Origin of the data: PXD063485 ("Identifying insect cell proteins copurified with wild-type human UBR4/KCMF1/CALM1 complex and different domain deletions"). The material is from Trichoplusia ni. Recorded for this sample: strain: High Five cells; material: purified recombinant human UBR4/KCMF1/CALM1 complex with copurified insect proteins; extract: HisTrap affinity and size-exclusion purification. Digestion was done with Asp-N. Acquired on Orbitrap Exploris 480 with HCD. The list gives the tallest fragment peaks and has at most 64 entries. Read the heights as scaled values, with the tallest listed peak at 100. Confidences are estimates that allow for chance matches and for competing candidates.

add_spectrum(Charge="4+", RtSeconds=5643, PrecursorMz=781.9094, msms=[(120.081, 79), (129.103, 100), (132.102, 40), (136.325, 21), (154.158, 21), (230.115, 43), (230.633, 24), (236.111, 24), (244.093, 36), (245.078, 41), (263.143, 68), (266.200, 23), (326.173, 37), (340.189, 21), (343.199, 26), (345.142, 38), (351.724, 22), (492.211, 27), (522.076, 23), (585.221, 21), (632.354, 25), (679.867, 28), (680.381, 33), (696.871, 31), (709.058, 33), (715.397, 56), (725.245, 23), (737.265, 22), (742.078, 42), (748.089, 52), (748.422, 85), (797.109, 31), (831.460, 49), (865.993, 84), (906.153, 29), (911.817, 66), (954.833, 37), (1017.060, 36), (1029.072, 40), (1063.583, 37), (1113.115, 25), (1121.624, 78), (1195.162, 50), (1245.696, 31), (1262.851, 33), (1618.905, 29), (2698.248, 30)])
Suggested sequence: DKVKWAREHLEKPIPIDSVFTQDEMI
How sure: probable
Modified residues: none
Elemental formula: C141H222N36O42S
Theoretical neutral mass: 3123.6063 Da
Backbone bonds with an ion: 9 of 25
Source protein: 60S ribosomal protein L3 (LOC113506956, A0A7E5WYP5)
Residues: 192-217
Protein's organism: Trichoplusia ni
Measured neutral mass: 3123.608 Da
Fragment assignments: 132.102 y1, 263.143 y2, 343.199 b3, 632.354 b10^2+, 696.871 b11^2+, 865.993 b14^2+, 1121.624 b19^2+, 748.089 b19^3+, 1195.162 b20^2+, 797.109 b20^3+, 911.817 b23^3+, 954.833 b24^3+, 326.173 b3-17, 1063.583 b18-17^2+, 1113.115 b19-17^2+, 230.115 int. TQ, 244.093 int. QD, 245.078 int. DE, 345.142 int. TQD, 492.211 int. FTQD, 120.081 immonium F, 748.422 b19^3+ iso1